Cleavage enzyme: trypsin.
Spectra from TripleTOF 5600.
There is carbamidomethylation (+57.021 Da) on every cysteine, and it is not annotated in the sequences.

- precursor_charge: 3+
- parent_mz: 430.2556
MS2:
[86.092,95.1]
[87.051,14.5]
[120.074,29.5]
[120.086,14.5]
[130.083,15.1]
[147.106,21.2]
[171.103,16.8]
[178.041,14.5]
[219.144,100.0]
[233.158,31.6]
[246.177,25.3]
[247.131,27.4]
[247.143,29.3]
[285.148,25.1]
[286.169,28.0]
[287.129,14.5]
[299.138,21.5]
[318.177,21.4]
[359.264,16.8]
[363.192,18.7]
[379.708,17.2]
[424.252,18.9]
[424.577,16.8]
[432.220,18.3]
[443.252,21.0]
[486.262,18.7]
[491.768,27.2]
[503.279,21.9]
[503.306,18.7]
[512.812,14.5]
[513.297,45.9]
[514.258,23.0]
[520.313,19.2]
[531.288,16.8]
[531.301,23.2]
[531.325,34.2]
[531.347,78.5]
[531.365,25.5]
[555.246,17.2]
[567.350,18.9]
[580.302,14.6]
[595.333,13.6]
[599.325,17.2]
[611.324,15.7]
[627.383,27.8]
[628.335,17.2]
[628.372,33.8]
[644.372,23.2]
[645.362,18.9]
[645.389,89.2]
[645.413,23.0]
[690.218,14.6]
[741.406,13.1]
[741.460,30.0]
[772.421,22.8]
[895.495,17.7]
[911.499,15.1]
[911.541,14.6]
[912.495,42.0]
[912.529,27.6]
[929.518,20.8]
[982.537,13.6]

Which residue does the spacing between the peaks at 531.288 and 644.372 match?
The spacing of 113.084 matches leucine or isoleucine (L/I), whose residue mass is 113.084.

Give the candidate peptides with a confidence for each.
VFIGNLNTALVK, probability 90%; VFIGNLNTAIVK, probability 10%
The I/L forms fit the peaks equally well.

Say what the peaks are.
  645.39 y(6)
  531.35 y(5)
  513.30 y(10)-NH3++
  912.50 b(9)-H2O
  247.14 b(2)
  627.38 y(6)-H2O
  246.18 y(2)
  644.37 b(6)
  514.26 b(5)-NH3
  318.18 int. FIG
  424.25 p-H2O+++
  432.22 int. FIGN
  424.58 p-NH3+++
  359.26 y(3)
  531.29 b(5)
  130.08 y(1)-NH3
  512.81 y(10)-H2O++

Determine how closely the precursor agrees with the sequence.
The theoretical value, m/z 430.2590, yields a relative error of -7.8 ppm.

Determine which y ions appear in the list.
y2, y3, y5 and y6.

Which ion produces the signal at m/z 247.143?
m/z 247.143 represents b(2), namely the first 2 residues (VF), charge 1+.

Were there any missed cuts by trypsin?
No missed sites.